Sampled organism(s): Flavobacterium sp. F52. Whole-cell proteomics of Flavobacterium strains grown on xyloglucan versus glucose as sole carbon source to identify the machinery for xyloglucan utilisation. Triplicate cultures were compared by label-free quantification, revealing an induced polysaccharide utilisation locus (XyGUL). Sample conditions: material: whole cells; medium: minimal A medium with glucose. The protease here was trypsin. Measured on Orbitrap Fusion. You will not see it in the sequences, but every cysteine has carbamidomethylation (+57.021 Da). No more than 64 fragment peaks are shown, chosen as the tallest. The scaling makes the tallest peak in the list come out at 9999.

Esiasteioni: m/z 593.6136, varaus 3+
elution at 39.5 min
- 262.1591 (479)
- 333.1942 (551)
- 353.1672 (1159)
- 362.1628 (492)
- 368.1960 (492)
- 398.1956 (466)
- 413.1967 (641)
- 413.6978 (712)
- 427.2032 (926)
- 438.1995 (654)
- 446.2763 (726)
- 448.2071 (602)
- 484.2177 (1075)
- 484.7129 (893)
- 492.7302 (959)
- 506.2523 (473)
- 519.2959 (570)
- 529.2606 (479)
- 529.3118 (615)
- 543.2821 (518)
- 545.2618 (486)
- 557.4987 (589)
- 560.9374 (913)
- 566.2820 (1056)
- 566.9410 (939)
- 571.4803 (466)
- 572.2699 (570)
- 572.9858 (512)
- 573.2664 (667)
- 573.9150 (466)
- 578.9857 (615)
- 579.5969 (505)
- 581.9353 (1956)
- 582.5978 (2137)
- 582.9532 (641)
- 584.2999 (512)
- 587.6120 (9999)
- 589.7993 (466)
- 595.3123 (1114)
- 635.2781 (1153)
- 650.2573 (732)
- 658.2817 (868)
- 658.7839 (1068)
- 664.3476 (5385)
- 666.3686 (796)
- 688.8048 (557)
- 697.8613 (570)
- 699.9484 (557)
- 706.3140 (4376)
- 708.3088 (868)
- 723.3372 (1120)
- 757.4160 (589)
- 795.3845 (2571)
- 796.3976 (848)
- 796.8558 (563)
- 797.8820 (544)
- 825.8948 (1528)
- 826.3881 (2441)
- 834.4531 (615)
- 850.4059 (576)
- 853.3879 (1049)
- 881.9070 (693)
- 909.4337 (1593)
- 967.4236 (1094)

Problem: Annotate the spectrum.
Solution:
- 333.1942: y2 +WK
- 446.2763: y3 +L
- 664.3476: y5 +AM[+15.9949]
- 795.3845: y6 +M
- 398.1956: y6++
- 909.4337: y7 +N
- 825.8948: y14++
- 723.3372: b7
- 492.7302: b9++ +FN
- 529.3118: y4-CH4SO
- 688.8048: y11-NH3++
- 368.1960: b4-H2O
- 635.2781: b6-NH3
- 706.3140: b7-NH3
- 353.1672: b7-H2O++
- 853.3879: b8-NH3
- 427.2032: b8-NH3++
- 967.4236: b9-NH3
- 484.2177: b9-NH3++
- 658.2817: b12-H2O++
- 658.7839: b12-NH3++
- 587.6120: prec-H2O+++

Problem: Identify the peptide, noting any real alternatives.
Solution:
* QGSLHEAFNMAM[+15.9949]LWK	0.98